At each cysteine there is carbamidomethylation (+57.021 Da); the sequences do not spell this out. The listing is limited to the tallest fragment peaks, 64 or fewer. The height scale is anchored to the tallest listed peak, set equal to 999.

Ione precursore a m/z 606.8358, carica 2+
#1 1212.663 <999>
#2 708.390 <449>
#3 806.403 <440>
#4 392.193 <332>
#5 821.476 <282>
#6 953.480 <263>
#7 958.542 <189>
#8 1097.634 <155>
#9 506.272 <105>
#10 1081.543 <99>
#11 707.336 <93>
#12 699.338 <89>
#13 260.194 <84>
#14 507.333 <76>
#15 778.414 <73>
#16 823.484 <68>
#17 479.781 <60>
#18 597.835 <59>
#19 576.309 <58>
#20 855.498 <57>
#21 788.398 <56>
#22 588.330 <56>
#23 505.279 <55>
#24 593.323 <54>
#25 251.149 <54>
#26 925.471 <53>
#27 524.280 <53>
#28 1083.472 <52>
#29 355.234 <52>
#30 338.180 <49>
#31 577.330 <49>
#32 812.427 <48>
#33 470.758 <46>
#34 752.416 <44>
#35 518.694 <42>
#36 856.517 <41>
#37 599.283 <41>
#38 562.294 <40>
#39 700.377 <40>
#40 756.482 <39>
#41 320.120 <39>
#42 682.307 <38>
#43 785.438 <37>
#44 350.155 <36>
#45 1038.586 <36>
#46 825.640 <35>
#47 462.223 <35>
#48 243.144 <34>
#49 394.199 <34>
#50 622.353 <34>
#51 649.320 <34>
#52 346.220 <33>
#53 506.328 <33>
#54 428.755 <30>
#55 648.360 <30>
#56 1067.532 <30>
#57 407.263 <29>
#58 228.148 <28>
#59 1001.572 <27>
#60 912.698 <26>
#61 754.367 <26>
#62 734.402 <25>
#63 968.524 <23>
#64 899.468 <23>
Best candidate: (+26.02)-DLHLSDVFLK
ID confidence: favoured, 70%
Alternative assignments: another sequence or form (outside chance, 30%)
Peak identities:
#1 1212.663 <999> = precursor
#2 708.390 <449> = y6
#3 806.403 <440> = b7
#4 392.193 <332> = b3
#5 821.476 <282> = y7
#6 953.480 <263> = b8
#7 958.542 <189> = y8
#8 1097.634 <155> = unassigned
#9 506.272 <105> = unassigned
#10 1081.543 <99> = unassigned
#11 707.336 <93> = b6
#12 699.338 <89> = unassigned
#13 260.194 <84> = y2
#14 507.333 <76> = unassigned
#15 778.414 <73> = a7
#16 823.484 <68> = unassigned
#17 479.781 <60> = unassigned
#18 597.835 <59> = precursor-18^2+
#19 576.309 <58> = unassigned
#20 855.498 <57> = unassigned
#21 788.398 <56> = b7-18
#22 588.330 <56> = unassigned
#23 505.279 <55> = b4
#24 593.323 <54> = unassigned
#25 251.149 <54> = int LH
#26 925.471 <53> = a8
#27 524.280 <53> = unassigned
#28 1083.472 <52> = unassigned
#29 355.234 <52> = unassigned
#30 338.180 <49> = int HLS
#31 577.330 <49> = unassigned
#32 812.427 <48> = unassigned
#33 470.758 <46> = y8-18^2+
#34 752.416 <44> = unassigned
#35 518.694 <42> = unassigned
#36 856.517 <41> = unassigned
#37 599.283 <41> = unassigned
#38 562.294 <40> = unassigned
#39 700.377 <40> = unassigned
#40 756.482 <39> = unassigned
#41 320.120 <39> = unassigned
#42 682.307 <38> = unassigned
#43 785.438 <37> = unassigned
#44 350.155 <36> = unassigned
#45 1038.586 <36> = unassigned
#46 825.640 <35> = unassigned
#47 462.223 <35> = unassigned
#48 243.144 <34> = unassigned
#49 394.199 <34> = unassigned
#50 622.353 <34> = unassigned
#51 649.320 <34> = unassigned
#52 346.220 <33> = unassigned
#53 506.328 <33> = y4
#54 428.755 <30> = unassigned
#55 648.360 <30> = unassigned
#56 1067.532 <30> = unassigned
#57 407.263 <29> = y3
#58 228.148 <28> = unassigned
#59 1001.572 <27> = unassigned
#60 912.698 <26> = unassigned
#61 754.367 <26> = unassigned
#62 734.402 <25> = unassigned
#63 968.524 <23> = unassigned
#64 899.468 <23> = unassigned

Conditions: The biological material was derived from Homo sapiens. Cleaved with trypsin. MS used: timsTOF Pro. Peaks come from MaxQuant's processed lists, in which most multiply charged fragments are given as 1+.